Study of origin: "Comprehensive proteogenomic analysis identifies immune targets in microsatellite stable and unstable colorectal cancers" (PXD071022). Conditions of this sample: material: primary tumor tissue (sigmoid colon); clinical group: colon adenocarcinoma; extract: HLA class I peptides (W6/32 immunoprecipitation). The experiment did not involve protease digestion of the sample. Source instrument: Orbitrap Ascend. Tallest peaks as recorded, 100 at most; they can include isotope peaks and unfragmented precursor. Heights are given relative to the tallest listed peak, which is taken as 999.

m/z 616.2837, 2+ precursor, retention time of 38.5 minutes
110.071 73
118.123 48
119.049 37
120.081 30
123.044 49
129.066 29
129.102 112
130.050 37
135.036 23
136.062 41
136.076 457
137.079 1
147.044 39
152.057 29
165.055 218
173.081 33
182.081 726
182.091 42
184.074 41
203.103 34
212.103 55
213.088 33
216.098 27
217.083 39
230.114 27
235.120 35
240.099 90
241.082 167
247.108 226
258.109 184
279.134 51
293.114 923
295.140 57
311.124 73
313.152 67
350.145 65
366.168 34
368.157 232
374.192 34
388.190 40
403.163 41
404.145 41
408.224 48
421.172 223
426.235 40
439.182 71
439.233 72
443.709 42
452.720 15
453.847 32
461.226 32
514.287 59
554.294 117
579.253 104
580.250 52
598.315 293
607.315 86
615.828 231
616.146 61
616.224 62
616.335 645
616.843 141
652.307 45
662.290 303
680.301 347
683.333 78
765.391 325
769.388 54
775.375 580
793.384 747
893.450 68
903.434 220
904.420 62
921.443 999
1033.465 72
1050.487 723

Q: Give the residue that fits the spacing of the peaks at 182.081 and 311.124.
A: The two peaks differ by 129.043; this matches glutamate (E), residue mass 129.043.

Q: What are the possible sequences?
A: TEHPNTIQEY
Match confidence: near certain

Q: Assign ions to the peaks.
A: 110.071 is immonium H, 136.076 is immonium Y, 137.079 is immonium Y isotope, 182.081 is y1, 203.103 is a2, 212.103 is internal-PN, 213.088 is b2-18, 216.098 is internal-NT, 230.114 is internal-QE-28, 235.120 is internal-HP, 240.099 is internal-QE-18, 258.109 is internal-QE, 293.114 is y2-18, 295.140 is internal-PNT-18, 311.124 is y2, 313.152 is internal-PNT, 350.145 is b3-18, 368.157 is b3, 388.190 is b7-18(2+), 421.172 is y3-18, 426.235 is internal-PNTI, 439.182 is y3, 461.226 is b8(2+), 554.294 is internal-PNTIQ, 579.253 is b5, 652.307 is a6, 662.290 is b6-18, 680.301 is b6, 683.333 is internal-PNTIQE, 765.391 is a7, 775.375 is b7-18, 793.384 is b7, 893.450 is a8, 903.434 is b8-18, 904.420 is b8-17, 921.443 is b8, 1033.465 is b9-17, 1050.487 is b9